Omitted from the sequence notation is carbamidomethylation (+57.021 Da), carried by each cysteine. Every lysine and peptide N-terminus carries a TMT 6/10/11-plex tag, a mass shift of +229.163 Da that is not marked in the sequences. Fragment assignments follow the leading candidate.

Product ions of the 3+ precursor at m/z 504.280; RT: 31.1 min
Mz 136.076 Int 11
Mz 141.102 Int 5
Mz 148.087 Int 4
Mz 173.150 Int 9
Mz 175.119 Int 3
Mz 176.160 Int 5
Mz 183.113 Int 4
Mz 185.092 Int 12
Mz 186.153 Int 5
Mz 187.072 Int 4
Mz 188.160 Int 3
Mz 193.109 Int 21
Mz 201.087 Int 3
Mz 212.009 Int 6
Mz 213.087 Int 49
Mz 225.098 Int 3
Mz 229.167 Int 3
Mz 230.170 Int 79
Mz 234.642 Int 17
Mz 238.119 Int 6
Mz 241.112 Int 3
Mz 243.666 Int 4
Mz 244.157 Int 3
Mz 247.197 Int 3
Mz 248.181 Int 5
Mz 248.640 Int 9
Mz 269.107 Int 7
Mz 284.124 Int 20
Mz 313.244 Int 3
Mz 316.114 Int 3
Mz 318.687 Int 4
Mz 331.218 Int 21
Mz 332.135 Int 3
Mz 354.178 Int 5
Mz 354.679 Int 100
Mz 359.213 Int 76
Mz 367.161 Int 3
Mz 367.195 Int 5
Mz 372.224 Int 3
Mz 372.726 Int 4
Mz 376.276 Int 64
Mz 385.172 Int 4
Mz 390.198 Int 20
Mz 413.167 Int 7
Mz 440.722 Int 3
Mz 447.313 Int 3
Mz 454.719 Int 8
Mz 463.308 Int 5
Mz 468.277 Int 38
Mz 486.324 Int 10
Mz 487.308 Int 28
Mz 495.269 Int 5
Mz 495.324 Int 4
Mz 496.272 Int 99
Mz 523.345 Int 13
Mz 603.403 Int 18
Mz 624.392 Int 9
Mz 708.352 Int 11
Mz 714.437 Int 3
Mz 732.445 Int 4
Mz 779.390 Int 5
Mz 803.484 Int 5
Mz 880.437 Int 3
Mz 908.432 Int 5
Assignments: 376.276 is y1 +K, 603.403 is y3 +VQ, 732.445 is y4 +E, 803.484 is y5 +A, 359.213 is b1 +E, 496.272 is b2 +H, 248.640 is b2 2+, 708.352 is b4 +PD, 354.679 is b4 2+, 779.390 is b5 +A, 390.198 is b5 2+, 908.432 is b6 +E, 454.719 is b6 2+, 486.324 is y2-H2O, 487.308 is y2-NH3, 244.157 is y2-NH3 2+, 714.437 is y4-H2O, 331.218 is a1, 468.277 is a2, 880.437 is a6, 185.092 is internal-PD-CO, 187.072 is internal-DA, 201.087 is internal-AE, 213.087 is internal-PD, 284.124 is internal-PDA, 316.114 is internal-DAE, 413.167 is internal-PDAE, 230.170 is cleaved tag
Best match: EHPDAEVQK
Confidence in the match: 99%
PTMs: only the fixed ones
Molecular formula: C60[13C]8H109N15[15N]2O21
Calculated mass: 1509.8193 Da
Matched intensity: 78%
Backbone bonds with an ion: 6 of 8
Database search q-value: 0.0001
Source protein: Thiopurine S-methyltransferase (Tpmt, O55060)
Taxon: Mus musculus
Neutral mass: 1509.818 Da

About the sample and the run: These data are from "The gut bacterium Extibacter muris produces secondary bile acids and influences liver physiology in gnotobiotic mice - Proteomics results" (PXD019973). Source organism: Mus musculus. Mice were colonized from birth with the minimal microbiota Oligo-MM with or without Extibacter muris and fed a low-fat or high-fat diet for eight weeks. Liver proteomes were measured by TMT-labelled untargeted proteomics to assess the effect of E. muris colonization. Liver lysed in urea/CHAPS buffer, desalted, TMT-10-plex labelled; nano-UPLC (C18, 150 min gradient) on Q Exactive HF; search against mouse UniProt in ProteomeDiscoverer 2.2. Sample conditions: material: liver. Protease for the digest: trypsin. The peptides were measured on Q Exactive HF.